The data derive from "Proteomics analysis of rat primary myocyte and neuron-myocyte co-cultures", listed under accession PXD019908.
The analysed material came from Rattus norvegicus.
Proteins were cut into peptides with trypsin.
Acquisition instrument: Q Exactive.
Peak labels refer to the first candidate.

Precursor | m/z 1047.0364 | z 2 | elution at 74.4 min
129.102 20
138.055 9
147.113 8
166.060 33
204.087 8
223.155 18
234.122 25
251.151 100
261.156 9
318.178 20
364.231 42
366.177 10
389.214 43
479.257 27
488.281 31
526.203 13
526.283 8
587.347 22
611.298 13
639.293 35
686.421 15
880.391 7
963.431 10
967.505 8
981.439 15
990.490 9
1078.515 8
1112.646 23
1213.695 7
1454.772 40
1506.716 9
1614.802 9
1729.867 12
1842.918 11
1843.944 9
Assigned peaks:
mz,ion
147.113,y1
261.156,y2
318.178,y3
389.214,y4
488.281,y5
587.347,y6
686.421,y7
1112.646,y11
1213.695,y12
1454.772,y15
1614.802,y16
1729.867,y17
1842.918,y18
990.490,y19++
251.151,b2
364.231,b3
479.257,b4
639.293,b5
880.391,b8
981.439,b9
1078.515,b10
1506.716,b14
129.102,y1-H2O
963.431,b9-H2O
223.155,a2
611.298,a5
366.177,internal HLD
526.203,internal HLDC[+57.0215]
526.283,internal PDTIV
Peptide call: IHLDC[+57.0215]PGSTPDTIVVVAGNK - confident, 99%
Molecular formula: C90H149N25O30S; Calculated monoisotopic mass: 2092.0623 Da; Bond coverage: 15 of 19; Protein: Myosin-binding protein C, cardiac-type (Mybpc3, P56741); Taxon: Rattus norvegicus; Stretches of unproven order: P6-S8, D11-I13